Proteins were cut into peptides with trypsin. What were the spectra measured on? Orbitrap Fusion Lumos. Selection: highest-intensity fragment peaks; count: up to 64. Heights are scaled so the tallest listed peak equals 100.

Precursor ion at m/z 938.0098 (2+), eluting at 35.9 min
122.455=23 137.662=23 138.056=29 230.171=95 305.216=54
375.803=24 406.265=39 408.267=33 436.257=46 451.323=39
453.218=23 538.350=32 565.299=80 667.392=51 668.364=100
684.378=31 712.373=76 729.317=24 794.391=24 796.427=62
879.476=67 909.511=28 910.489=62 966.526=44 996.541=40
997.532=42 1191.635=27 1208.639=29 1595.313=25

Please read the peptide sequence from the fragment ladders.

At charge 2+, a precursor m/z of 938.0098 gives a neutral mass of 1874.005 Da.

y series from the C-terminal end, starting value H2O + H+ (19.018):
y1 451.323: +432.305 = K(+304.21)
y2 538.350: +87.027 = S
y3 667.392: +129.042 = E
y5 879.476: +212.084 = possibly D + P (order not shown)
y6 966.526: +87.050 = S
Delta mass, final y ion to intact peptide (MH+): 908.49 = an open gap

Reading the b ions from the N-terminus, with a proton (1.007) as the start:
b1 406.265: +405.258 = T with the terminal +304.21
b3 668.364: +262.099 = possibly D + F, or M + M (order not shown)
b4 796.427: +128.063 = Q
b5 909.511: +113.084 = L/I
b6 996.541: +87.030 = S
b8 1208.639: +212.098 = possibly D + P (order not shown)
Gap between the last b ion and the whole peptide (MH+, less water): 648.36 = an open gap

Putting the steps together: (tmtpro)-T{262.099}QLS{212.098}ESK(tmtpro). This is not a full sequence. Mass does not tell L from I, so L stands for either.

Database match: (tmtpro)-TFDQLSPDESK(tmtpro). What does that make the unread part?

262.099 Da is FD, whose residues add up to 262.095.
212.098 Da is PD, whose residues add up to 212.080.
The peptide's calculated mass is 1873.992 Da.

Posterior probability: 99%
Interpreted peaks: 451.32 is y1, 538.35 is y2, 667.39 is y3, 879.48 is y5, 966.53 is y6, 406.27 is b1, 668.36 is b3, 796.43 is b4, 909.51 is b5, 996.54 is b6, 1208.64 is b8, 305.22 is cleaved tag